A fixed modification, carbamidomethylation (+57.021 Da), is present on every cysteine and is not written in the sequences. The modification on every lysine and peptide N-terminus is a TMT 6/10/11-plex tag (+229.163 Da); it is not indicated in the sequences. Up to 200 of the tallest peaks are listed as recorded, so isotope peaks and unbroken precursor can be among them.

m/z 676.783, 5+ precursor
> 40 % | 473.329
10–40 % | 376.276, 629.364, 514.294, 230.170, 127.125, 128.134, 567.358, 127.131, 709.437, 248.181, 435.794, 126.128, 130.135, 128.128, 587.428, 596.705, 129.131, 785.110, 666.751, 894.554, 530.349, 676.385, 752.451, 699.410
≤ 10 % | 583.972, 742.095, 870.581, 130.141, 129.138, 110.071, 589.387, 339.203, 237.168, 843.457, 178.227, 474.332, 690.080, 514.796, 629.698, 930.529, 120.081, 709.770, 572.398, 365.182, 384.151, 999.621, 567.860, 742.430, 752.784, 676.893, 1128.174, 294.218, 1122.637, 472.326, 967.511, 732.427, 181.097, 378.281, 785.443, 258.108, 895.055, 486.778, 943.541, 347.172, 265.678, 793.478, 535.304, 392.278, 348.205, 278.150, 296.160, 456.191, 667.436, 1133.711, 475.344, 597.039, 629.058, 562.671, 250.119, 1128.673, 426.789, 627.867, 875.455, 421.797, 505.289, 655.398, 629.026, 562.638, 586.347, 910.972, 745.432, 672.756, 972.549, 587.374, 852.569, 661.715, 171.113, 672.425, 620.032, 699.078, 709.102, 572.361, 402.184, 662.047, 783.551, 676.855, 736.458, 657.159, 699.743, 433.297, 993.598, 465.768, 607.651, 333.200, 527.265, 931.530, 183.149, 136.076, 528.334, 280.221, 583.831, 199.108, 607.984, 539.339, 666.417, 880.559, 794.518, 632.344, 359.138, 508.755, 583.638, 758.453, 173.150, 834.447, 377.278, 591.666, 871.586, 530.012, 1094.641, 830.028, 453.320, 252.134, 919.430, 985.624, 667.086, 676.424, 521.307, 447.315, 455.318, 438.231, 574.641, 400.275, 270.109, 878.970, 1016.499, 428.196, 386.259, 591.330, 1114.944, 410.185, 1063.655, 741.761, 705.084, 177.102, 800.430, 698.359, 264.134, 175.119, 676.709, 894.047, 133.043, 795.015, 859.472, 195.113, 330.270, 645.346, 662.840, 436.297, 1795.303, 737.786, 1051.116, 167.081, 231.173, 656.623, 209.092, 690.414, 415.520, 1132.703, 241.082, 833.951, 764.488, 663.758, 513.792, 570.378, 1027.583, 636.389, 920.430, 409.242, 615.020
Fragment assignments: [(376.276, "y1+ +K"), (473.329, "y2+ +P"), (237.168, "y2++"), (572.398, "y3+ +V"), (732.427, "y4+ +C"), (930.529, "y6+ +PT"), (465.768, "y6++"), (1027.583, "y7+ +P"), (514.294, "y7++"), (587.428, "b1+ +K"), (294.218, "b1++"), (783.551, "b3+ +PV"), (392.278, "b3++"), (870.581, "b4+ +S"), (435.794, "b4++"), (562.671, "b9+++"), (586.347, "b10+++ +A"), (943.541, "b11++ +E"), (629.364, "b11+++"), (661.715, "b12+++ +P"), (699.410, "b13+++ +I"), (742.095, "b14+++ +Q"), (785.110, "b15+++ +E"), (455.318, "y2-H2O+"), (505.289, "y7-H2O++"), (852.569, "b4-H2O+"), (426.789, "b4-H2O++"), (1133.711, "b7-H3PO4+"), (567.358, "b7-H3PO4++"), (794.518, "b9-H3PO4++"), (830.028, "b10-H3PO4++"), (894.554, "b11-H3PO4++"), (999.621, "b13-H3PO4++"), (1063.655, "b14-H3PO4++"), (1128.174, "b15-H3PO4++"), (171.113, "internal-PT-CO"), (181.097, "internal-PT-H2O"), (195.113, "internal-PP"), (199.108, "internal-PT"), (258.108, "internal-QE"), (278.150, "internal-PPT-H2O"), (296.160, "internal-PPT"), (339.203, "internal-PIQ"), (359.138, "internal-PTC"), (456.191, "internal-PPTC"), (655.398, "internal-PKAE"), (752.451, "internal-PKAEP"), (133.043, "immonium C(cam)"), (230.170, "intact tag"), (126.128, "tag reporter"), (127.125, "tag reporter"), (127.131, "tag reporter"), (128.128, "tag reporter"), (128.134, "tag reporter"), (129.131, "tag reporter"), (129.138, "tag reporter"), (130.135, "tag reporter"), (130.141, "tag reporter"), (231.173, "intact tag M+1"), (377.278, "y1+ M+1"), (436.297, "b4++ M+1"), (474.332, "y2+ M+1"), (514.796, "y7++ M+1"), (567.860, "b7-H3PO4++ M+1"), (629.698, "b11+++ M+1"), (662.047, "b12+++ M+1"), (699.743, "b13+++ M+1"), (742.430, "b14+++ M+1"), (785.443, "b15+++ M+1"), (795.015, "b9-H3PO4++ M+1"), (871.586, "b4+ M+1"), (895.055, "b11-H3PO4++ M+1"), (931.530, "y6+ M+1"), (1128.673, "b15-H3PO4++ M+1")]
Best hit: KPVSPPS(+79.97)PKAEPIQEPPTCVPK
Conf.: 98%
Not ruled out: none found
PTMs: phosphorylation on S7
Molecular formula: C139[13C]16H256N31[15N]4O43PS
Organism: Mus musculus
Neutral mass: 3378.879 Da
Stretches of unproven order: P2-V3, P5-K9, P17-T18

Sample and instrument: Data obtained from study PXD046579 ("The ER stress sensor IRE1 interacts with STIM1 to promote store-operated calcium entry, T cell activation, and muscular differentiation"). The sample was obtained from Mus musculus. Phosphoproteomic comparison of IRE1 knockout mouse embryonic fibroblasts with knockout cells re-expressing HA-tagged IRE1, grown in 25 mM glucose medium. Biological replicates of both genotypes were TMT-labelled, pooled and analysed in a single multiplexed run after phosphopeptide enrichment. Conditions of this sample: strain: mouse embryonic fibroblasts; material: cells; medium: 25 mM glucose medium; extract: Fe-NTA phosphopeptide enrichment; mixed genotypes: IRE1 knockout and IRE1 knockout with IRE1-HA re-expression. The digesting enzyme was trypsin. Mass spectrometer: Orbitrap Fusion Lumos. Fragmentation method: HCD.